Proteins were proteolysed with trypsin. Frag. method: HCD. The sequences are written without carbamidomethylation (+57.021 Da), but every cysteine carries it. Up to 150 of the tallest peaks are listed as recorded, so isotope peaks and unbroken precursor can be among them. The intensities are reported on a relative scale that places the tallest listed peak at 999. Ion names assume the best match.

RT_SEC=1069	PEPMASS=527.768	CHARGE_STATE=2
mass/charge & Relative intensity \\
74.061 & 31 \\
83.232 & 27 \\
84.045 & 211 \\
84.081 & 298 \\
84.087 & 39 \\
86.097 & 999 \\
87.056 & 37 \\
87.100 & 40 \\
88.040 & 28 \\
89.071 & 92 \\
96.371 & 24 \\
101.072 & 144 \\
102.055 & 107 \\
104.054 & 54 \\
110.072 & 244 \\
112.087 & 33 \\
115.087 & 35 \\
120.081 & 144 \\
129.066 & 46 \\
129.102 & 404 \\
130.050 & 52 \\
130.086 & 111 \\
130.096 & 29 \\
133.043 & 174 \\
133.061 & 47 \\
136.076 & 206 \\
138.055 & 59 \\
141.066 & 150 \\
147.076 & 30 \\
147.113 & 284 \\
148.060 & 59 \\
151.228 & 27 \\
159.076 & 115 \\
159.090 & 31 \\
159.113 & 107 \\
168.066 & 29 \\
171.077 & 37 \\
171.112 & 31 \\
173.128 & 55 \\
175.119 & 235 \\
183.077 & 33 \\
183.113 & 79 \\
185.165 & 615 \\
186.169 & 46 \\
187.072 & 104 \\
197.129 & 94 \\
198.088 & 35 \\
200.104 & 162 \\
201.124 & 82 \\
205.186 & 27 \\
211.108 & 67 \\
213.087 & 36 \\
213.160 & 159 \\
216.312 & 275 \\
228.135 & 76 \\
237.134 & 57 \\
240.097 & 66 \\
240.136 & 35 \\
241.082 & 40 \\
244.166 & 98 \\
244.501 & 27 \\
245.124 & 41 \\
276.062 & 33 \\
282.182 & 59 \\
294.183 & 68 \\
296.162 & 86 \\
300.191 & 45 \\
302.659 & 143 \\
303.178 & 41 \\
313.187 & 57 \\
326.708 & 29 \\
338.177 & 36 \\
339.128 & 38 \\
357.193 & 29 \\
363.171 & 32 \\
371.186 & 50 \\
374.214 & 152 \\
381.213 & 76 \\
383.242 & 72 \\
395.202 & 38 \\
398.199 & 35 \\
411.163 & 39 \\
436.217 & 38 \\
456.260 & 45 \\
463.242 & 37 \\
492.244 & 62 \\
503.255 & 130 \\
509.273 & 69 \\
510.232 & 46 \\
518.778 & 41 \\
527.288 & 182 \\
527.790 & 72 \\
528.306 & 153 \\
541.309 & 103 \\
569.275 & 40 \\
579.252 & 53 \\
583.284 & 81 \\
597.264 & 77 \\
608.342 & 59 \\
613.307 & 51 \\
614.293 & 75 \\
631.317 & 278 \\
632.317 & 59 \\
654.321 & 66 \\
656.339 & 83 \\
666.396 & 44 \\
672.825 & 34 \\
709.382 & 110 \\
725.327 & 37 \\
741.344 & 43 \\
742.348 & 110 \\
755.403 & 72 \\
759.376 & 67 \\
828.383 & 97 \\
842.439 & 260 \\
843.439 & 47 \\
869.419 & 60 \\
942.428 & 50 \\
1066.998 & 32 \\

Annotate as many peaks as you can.
86.097 (immonium L/I), 631.317 (y5+), 175.119 (y1+), 84.045 (a1+), 374.214 (y3+), 101.072 (immonium Q), 503.255 (y4+), 742.348 (y6-NH3+), 102.055 (immonium E), 197.129 (a2+), 296.162 (b3+), 614.293 (y5-NH3+), 759.376 (y6+), 632.317 (y5+ 13C), 313.187 (IAQ internal), 613.307 (y5-H2O+), 371.186 (y6-H2O++), 303.178 (y2+), 87.100 (immonium L/I 13C), 463.242 (y8-H2O++), 112.087 (immonium R-NH3), 357.193 (y3-NH3+)

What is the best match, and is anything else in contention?
1. [Gln->pyro-Glu]-QIAQQEAQR: 0.99
Likely interfering peptide: ADCTVQSFK (2+), giving 147.113 (y1+), 187.072 (b2+), 294.183 (y2+), 381.213 (y3+), 509.273 (y4+), 608.342 (y5+), 869.419 (y7+)